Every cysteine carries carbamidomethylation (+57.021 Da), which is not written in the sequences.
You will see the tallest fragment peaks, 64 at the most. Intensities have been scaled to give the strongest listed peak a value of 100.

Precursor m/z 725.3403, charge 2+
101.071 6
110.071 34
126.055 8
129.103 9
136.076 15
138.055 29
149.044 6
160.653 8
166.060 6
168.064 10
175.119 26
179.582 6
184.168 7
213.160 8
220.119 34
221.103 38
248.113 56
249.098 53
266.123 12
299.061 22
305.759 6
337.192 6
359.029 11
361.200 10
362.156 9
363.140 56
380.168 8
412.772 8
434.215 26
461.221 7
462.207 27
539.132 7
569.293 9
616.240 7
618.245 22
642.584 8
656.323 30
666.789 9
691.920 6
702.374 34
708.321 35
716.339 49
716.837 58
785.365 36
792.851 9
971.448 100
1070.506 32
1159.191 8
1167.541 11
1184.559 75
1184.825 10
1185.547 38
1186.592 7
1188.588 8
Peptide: QHNVWESHAWR [99%]
Modifications: none
Chemical formula: C65H88N22O17
Calculated mass: 1448.6698 Da
From protein: Spermatogenesis-associated protein 31H1 (SPATA31H1, Q68DN1)
Position in protein: 871-881
Organism: Homo sapiens
Observed mass: 1448.666 Da
Fragment matches:
101.071 6 a(1)
110.071 34 immonium H
126.055 8 ?
129.103 9 ?
136.076 15 ?
138.055 29 ?
149.044 6 ?
160.653 8 ?
166.060 6 ?
168.064 10 ?
175.119 26 y(1)
179.582 6 ?
184.168 7 ?
213.160 8 ?
220.119 34 ?
221.103 38 ?
248.113 56 b(2)-H2O
249.098 53 b(2)-NH3
266.123 12 b(2)
299.061 22 ?
305.759 6 ?
337.192 6 ?
359.029 11 ?
361.200 10 y(2)
362.156 9 b(3)-H2O
363.140 56 b(3)-NH3
380.168 8 b(3)
412.772 8 ?
434.215 26 ?
461.221 7 b(4)-H2O
462.207 27 b(4)-NH3
539.132 7 ?
569.293 9 y(4)
616.240 7 ?
618.245 22 ?
642.584 8 ?
656.323 30 y(5)
666.789 9 ?
691.920 6 ?
702.374 34 ?
708.321 35 ?
716.339 49 p-H2O 2+
716.837 58 p-NH3 2+
785.365 36 y(6)
792.851 9 ?
971.448 100 y(7)
1070.506 32 y(8)
1159.191 8 ?
1167.541 11 y(9)-NH3
1184.559 75 y(9)
1184.825 10 ?
1185.547 38 ?
1186.592 7 ?
1188.588 8 ?

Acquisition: The sample was sourced from Homo sapiens. Experimental condition: material: ejaculated spermatozoa. Proteins were digested with trypsin. The fragmentation method was HCD.